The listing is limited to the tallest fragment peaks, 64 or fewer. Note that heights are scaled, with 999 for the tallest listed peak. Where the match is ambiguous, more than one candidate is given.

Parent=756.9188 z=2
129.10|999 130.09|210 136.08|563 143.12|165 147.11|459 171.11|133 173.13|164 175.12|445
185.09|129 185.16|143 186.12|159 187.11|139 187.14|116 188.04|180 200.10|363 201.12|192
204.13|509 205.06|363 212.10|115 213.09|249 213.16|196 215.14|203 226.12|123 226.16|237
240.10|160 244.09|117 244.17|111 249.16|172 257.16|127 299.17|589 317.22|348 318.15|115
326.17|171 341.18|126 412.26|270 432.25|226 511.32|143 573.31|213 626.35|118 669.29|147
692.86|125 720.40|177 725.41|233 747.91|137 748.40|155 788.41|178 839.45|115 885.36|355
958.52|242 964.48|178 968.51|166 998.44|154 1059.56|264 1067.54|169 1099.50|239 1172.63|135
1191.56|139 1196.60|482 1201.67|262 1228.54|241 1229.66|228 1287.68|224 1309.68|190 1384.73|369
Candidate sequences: {"KPDLTAVNELDLGK": "99%"}
Elemental formula: C66H113N17O23 | Calculated monoisotopic mass: 1511.8195 Da | Mass error: +2.3 ppm | Precursor neutral mass: 1511.823 Da
Fragment matches:
| m/z | ion |
|---|---|
| 129.10 | y1-H2O |
| 130.09 | y1-NH3 |
| 147.11 | y1 |
| 186.12 | y2-H2O |
| 187.11 | y2-NH3 |
| 204.13 | y2 |
| 226.16 | b2 |
| 317.22 | y3 |
| 326.17 | int. PDL |
| 341.18 | b3 |
| 432.25 | y4 |
| 626.35 | b6 |
| 692.86 | y13++ |
| 725.41 | b7 |
| 747.91 | precursor-H2O++ |
| 748.40 | precursor-NH3++ |
| 788.41 | y7 |
| 839.45 | b8 |
| 958.52 | y9 |
| 968.51 | b9 |
| 1059.56 | y10 |
| 1172.63 | y11 |
| 1196.60 | b11 |
| 1287.68 | y12 |
| 1309.68 | b12 |
| 1384.73 | y13 |

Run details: The enzyme used for digestion was trypsin. The peptides were measured on Orbitrap Fusion Lumos.